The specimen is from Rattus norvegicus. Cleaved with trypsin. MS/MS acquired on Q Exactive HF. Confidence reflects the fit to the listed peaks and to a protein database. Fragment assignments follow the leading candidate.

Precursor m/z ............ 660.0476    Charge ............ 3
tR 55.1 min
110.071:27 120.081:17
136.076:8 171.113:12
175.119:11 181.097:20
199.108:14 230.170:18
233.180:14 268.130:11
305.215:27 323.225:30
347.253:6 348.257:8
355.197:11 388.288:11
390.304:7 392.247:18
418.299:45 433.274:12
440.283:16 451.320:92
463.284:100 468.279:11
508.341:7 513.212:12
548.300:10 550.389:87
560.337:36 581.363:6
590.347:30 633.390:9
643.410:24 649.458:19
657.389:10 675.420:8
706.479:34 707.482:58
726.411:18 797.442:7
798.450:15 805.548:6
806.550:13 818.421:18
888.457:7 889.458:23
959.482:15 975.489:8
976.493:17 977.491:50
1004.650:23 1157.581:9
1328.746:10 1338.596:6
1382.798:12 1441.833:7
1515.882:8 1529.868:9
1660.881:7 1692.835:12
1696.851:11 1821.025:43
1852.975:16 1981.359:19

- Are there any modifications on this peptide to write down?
  Yes, list a TMTpro tag on the N-terminus, carbamidomethylation on C5 and a TMTpro tag on K14.

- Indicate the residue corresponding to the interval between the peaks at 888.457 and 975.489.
  It works out to 87.032, which fits serine (S) (residue mass 87.032).

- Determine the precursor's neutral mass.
  Multiplying (m/z − 1.00728) by 3 gives a neutral mass of 1977.121 Da.

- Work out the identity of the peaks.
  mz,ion
451.320,y1
550.389,y2
649.458,y3
706.479,y4
805.548,y5
581.363,y9²⁺
392.247,b1
463.284,b2
560.337,b3
657.389,b4
888.457,b6
975.489,b7
355.197,internal PTVG
513.212,internal PPC[+57.0215]AS
305.215,whole tag

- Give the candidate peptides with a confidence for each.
  [+304.2071]-SAPPC[+57.0215]ASPTVGVVK[+304.2071]
Est. probability: 99%

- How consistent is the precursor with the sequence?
  Theoretical m/z 660.0478; mass error -0.2 ppm.